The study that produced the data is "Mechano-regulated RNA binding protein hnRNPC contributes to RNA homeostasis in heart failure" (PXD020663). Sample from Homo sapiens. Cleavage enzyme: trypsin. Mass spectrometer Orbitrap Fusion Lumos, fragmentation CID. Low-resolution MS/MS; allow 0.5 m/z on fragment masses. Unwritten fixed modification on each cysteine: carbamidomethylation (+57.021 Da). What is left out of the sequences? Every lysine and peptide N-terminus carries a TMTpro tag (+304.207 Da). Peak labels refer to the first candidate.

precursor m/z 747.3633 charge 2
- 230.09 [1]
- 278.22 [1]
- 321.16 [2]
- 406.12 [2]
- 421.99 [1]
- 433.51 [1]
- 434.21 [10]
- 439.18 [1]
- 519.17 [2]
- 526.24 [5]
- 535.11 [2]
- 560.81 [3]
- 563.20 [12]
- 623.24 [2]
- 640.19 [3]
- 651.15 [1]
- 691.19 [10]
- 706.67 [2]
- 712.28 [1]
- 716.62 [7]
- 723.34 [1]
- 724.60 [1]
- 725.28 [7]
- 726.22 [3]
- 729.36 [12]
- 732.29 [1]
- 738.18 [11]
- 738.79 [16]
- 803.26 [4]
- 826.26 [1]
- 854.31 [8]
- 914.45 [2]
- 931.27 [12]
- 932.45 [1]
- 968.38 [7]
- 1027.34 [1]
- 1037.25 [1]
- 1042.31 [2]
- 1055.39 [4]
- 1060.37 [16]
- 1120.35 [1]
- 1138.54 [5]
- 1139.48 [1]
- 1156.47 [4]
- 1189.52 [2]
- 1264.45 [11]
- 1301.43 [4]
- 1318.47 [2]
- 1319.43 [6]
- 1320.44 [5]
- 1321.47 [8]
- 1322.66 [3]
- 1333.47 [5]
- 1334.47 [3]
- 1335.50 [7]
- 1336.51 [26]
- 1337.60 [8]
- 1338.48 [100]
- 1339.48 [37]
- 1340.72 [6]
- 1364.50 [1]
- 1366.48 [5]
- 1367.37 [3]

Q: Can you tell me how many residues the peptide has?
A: Its length is 9 residues.

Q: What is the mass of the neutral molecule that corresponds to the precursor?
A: It comes to 1492.712 Da, via (m/z − 1.00728) × 2.

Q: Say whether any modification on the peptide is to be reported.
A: Nope.

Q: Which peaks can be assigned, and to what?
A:
406.12 → a1
434.21 → b1
439.18 → y3
526.24 → y4
563.20 → b2
640.19 → y5
691.19 → b3
738.18 → parent-H2O 2+
803.26 → y6
854.31 → b4
931.27 → y7
932.45 → y7 isotope
968.38 → b5
1055.39 → b6
1060.37 → y8
1138.54 → b7-H2O
1156.47 → b7
1301.43 → b8-H2O
1319.43 → b8
1320.44 → b8 isotope

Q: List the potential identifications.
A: EEQYNSTYR
How sure: 0.99
Runners-up: none